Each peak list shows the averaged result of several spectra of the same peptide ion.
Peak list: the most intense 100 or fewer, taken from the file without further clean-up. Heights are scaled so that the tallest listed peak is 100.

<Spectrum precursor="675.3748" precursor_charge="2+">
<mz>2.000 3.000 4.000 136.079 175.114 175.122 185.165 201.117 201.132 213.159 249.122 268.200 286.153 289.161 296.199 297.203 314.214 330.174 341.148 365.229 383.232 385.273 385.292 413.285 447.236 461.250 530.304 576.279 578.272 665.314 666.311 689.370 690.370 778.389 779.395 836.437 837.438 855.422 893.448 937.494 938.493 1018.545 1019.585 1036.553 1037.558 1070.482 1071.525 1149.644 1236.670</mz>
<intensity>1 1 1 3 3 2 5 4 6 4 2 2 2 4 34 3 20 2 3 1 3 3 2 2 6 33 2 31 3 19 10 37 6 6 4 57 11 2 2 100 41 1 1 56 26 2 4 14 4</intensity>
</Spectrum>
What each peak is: y1 +R (175.122) | y2 +N (289.161) | y4 +TA (461.250) | y5 +D (576.279) | y6 +L (689.370) | y7 +F (836.437) | y8 +T (937.494) | y9 +V (1036.553) | y10 +I (1149.644) | y11 +S (1236.670) | b2 +LS (201.132) | b3 +I (314.214) | b4 +V (413.285) | y9-H2O (1018.545) | b3-H2O (296.199) | a4 (385.292) | internal-IV-CO (185.165) | internal-IV (213.159) | internal-TF (249.122) | internal-LDT (330.174) | b3-H2O isotope (297.203) | y6 isotope (690.370) | y7 isotope (837.438) | y8 isotope (938.493) | y9 isotope (1037.558)
Best candidate: LSIVTFLDTANR [99%]
Mods: none | Monoisotopic mass: 1348.7351 Da | Share of listed intensity explained: 86% | Residues the ladder does not order: T9-A10

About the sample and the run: Organism of origin: Zea mays. Fragmentation mode: CID.